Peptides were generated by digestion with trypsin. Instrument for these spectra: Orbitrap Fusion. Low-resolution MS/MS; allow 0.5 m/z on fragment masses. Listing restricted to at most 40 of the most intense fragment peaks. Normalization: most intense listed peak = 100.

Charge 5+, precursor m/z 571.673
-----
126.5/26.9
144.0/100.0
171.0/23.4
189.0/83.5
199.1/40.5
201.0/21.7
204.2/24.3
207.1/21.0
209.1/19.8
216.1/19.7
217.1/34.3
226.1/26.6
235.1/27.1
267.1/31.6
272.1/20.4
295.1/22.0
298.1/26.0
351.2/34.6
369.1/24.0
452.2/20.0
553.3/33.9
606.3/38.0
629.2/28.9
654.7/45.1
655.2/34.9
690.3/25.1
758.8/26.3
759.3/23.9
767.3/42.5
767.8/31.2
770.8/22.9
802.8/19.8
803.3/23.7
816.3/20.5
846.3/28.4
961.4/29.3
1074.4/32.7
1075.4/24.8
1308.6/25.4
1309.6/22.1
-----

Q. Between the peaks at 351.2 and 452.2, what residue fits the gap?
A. gap=101.0; residue=threonine (T); residue mass=101.0

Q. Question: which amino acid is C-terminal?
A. Lysine, symbol K.

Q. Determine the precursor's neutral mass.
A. Using (m/z − 1.00728) × 5, the mass is 2853.329 Da.

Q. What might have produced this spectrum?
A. DTGGSQFFIC[Carbamidomethyl]HAPQPHLDGVHTTFGK
Est. probability: 99%

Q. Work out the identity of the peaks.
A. a2+ = 189.0 | y12++ = 654.7 | y14++ = 767.3 | b2-H2O+ = 199.1 | y11++ = 606.3 | y3+ = 351.2 | b2+ = 217.1 | y5+ = 553.3 | y10+ = 1074.4 | y9+ = 961.4 | y8+ = 846.3 | y12+ = 1308.6 | y6+ = 690.3 | y10+ isotope = 1075.4 | y2+ = 204.2 | y15++ = 803.3 | y12+ isotope = 1309.6 | y4+ = 452.2

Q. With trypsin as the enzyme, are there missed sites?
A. Missed cleavages: none.